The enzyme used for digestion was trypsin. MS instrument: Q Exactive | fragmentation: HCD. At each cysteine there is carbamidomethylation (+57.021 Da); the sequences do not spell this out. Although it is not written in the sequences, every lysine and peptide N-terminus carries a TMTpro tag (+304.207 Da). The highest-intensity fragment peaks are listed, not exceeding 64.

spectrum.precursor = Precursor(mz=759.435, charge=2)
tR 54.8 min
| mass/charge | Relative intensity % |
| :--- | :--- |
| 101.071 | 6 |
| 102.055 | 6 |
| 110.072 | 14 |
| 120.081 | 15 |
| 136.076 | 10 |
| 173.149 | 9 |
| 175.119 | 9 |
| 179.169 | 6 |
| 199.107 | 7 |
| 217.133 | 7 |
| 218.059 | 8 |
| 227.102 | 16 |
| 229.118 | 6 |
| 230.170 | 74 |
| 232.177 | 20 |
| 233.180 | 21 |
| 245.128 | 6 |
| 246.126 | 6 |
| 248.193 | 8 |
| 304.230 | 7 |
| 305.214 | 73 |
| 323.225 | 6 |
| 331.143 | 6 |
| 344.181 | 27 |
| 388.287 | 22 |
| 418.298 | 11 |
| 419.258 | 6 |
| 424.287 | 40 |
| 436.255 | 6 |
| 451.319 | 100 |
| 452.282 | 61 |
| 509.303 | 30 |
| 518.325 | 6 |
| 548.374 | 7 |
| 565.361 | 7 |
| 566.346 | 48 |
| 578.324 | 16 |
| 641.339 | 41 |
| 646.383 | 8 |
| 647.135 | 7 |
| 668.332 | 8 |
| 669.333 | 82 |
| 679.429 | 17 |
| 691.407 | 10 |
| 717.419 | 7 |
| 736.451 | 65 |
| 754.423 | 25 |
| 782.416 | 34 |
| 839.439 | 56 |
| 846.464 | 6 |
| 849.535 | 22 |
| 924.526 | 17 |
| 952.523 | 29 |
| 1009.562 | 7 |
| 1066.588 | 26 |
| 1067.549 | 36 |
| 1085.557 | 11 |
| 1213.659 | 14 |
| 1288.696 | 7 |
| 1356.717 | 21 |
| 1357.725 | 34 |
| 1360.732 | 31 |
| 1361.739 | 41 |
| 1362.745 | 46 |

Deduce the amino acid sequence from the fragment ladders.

The uncharged mass of the precursor at m/z 759.435 (2+) is 1516.855 Da.

Series: y; read from: C-terminus; start: water plus a proton (19.018):
y1 451.319: +432.301 = K(+304.21)
y2 566.346: +115.027 = D
y3 679.429: +113.083 = L/I
y4 736.451: +57.022 = G
y5 849.535: +113.084 = L/I
y6 1009.562: +160.027 = C(+57.02)
y7 1066.588: +57.026 = G
Difference between MH+ and the last y ion: 451.27 = F with the terminal +304.21

b ladder (N-terminus first), start = proton (1.007):
b1 452.282: +451.275 = F with the terminal +304.21
b2 509.303: +57.021 = G
b3 669.333: +160.030 = C(+57.02)
b4 782.416: +113.083 = L/I
b5 839.439: +57.023 = G
b6 952.523: +113.084 = L/I
b7 1067.549: +115.026 = D
MH+ less water exceeds the last b ion by 432.30, corresponding to K(+304.21)

Peptide match FGCIGIDK; calc. mass 1516.857 Da. The ladders do not distinguish L from I.

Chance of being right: 99%
Peak annotations: immonium F at 120.081, internal-GC at 218.059, internal-ID at 229.118, tag ion at 305.214, internal-GCI at 331.143, a1 at 424.287, y1 at 451.319, b1 at 452.282, b2 at 509.303, y2 at 566.346, a3 at 641.339, b3 at 669.333, y3 at 679.429, y4 at 736.451, a4 at 754.423, b4 at 782.416, b5 at 839.439, y5 at 849.535, a6 at 924.526, b6 at 952.523, y6 at 1009.562, y7 at 1066.588, b7 at 1067.549